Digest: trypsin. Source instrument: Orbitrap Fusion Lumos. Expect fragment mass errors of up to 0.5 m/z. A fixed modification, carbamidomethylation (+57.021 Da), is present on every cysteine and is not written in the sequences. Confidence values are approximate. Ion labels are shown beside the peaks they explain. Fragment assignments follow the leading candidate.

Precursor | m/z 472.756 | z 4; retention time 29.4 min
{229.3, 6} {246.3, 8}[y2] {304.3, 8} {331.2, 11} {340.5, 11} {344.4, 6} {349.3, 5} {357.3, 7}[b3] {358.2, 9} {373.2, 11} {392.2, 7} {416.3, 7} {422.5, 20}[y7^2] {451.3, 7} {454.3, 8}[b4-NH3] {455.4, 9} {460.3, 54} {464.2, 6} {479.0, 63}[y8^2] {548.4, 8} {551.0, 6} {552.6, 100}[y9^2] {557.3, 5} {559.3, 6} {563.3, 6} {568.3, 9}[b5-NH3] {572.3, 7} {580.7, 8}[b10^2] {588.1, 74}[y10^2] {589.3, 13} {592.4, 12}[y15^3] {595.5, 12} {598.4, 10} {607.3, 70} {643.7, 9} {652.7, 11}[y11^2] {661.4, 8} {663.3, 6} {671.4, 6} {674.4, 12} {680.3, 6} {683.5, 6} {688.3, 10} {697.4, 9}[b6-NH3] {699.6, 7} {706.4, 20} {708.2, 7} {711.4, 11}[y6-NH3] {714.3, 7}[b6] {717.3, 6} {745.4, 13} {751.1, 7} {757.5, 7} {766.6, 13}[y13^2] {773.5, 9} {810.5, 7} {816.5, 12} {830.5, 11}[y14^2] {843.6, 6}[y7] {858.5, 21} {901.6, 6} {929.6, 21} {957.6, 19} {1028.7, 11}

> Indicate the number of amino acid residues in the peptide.
The peptide is 16 residues long.

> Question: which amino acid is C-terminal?
Lysine, K.

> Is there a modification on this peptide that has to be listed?
No, none to report.

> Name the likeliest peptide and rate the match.
NNKNNEAFLDRVNIVK
Confidence: near certain

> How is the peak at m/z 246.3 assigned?
The ion y2 accounts for m/z 246.3: the last 2 residues (VK), charge 1+.

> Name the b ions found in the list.
b3, b6 and b10.

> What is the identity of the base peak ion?
The ion at m/z 552.6 is y9^2, corresponding to the last 9 residues (FLDRVNIVK), charge 2+.

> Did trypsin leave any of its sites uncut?
No cut occurred after K3 and R11, so the count is 2.